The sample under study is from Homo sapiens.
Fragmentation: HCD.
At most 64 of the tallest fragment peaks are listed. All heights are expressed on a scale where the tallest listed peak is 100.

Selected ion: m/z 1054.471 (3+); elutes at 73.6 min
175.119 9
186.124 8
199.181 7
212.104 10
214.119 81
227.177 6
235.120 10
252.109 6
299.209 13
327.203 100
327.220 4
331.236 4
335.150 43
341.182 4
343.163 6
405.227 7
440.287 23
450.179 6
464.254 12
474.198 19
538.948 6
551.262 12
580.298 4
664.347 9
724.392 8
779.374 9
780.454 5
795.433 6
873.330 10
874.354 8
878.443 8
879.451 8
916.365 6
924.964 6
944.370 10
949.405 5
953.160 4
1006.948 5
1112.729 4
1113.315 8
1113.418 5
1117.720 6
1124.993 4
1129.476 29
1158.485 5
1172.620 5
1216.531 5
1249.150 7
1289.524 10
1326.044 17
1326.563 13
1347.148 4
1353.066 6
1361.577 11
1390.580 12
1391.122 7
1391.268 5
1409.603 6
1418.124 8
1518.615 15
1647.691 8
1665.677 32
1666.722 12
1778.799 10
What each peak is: 175.119 y1+, 335.150 y2+, 450.179 y3+, 874.354 y6+, 1129.476 y9+, 1518.615 y12+, 1665.677 y13+, 1006.948 y16++, 1158.485 y19++, 1326.044 y22++, 1361.577 y23++, 214.119 b2+, 327.203 b3+, 440.287 b4+, 949.405 y15-H2O++, 1409.603 y24-NH3++, 186.124 a2+, 299.209 a3+, 199.181 int LL-CO, 227.177 int LL, 235.120 int PH, 405.227 int GPHI
Potential peptides:
* [+43.0058]-GLLIAGYDDMGPHIFQTC[+57.0215]PSANYFDC[+57.0215]R (0.99)
Formula: C138H201N37O43S3; Monoisotopic mass: 3160.3841 Da; From protein: Proteasome subunit alpha type-1 (PSMA1, P25786); Precursor neutral mass: 3160.391 Da